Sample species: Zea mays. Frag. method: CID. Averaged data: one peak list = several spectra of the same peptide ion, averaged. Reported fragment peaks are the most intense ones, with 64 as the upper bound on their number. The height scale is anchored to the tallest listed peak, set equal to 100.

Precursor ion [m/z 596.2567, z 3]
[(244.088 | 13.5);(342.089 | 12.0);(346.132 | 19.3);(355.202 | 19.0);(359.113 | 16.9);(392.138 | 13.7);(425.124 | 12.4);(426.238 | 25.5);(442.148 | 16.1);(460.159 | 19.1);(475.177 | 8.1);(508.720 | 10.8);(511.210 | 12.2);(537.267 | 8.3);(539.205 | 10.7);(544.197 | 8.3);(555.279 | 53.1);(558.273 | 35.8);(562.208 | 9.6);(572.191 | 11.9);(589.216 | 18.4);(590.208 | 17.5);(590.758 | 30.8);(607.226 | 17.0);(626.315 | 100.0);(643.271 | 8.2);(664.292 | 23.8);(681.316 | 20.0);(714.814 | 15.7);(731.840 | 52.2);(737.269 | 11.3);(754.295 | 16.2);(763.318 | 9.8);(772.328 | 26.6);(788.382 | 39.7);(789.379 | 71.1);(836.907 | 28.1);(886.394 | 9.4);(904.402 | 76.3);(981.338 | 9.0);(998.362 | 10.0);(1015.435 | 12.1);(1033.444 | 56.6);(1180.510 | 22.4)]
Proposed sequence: DQDTFFEDYAEAHAK
ID confidence: almost certain
Bonds covered: 11 of 14
Identified fragments:
[(244.088 | 13.5) b2+;(342.089 | 12.0) b3-NH3+;(346.132 | 19.3) ?;(355.202 | 19.0) y3+;(359.113 | 16.9) b3+;(392.138 | 13.7) internal FED;(425.124 | 12.4) ?;(426.238 | 25.5) y4+;(442.148 | 16.1) b4-H2O+;(460.159 | 19.1) b4+;(475.177 | 8.1) ?;(508.720 | 10.8) ?;(511.210 | 12.2) internal DTFF;(537.267 | 8.3) y5-H2O+;(539.205 | 10.7) internal FFED;(544.197 | 8.3) ?;(555.279 | 53.1) y5+;(558.273 | 35.8) ?;(562.208 | 9.6) ?;(572.191 | 11.9) ?;(589.216 | 18.4) b5-H2O+;(590.208 | 17.5) b5-NH3+;(590.758 | 30.8) y10++;(607.226 | 17.0) b5+;(626.315 | 100.0) y6+;(643.271 | 8.2) ?;(664.292 | 23.8) y11++;(681.316 | 20.0) ?;(714.814 | 15.7) y12++;(731.840 | 52.2) ?;(737.269 | 11.3) b6-NH3+;(754.295 | 16.2) b6+;(763.318 | 9.8) y13-H2O++;(772.328 | 26.6) y13++;(788.382 | 39.7) ?;(789.379 | 71.1) y7+;(836.907 | 28.1) ?;(886.394 | 9.4) y8-H2O+;(904.402 | 76.3) y8+;(981.338 | 9.0) b8-NH3+;(998.362 | 10.0) b8+;(1015.435 | 12.1) y9-H2O+;(1033.444 | 56.6) y9+;(1180.510 | 22.4) y10+]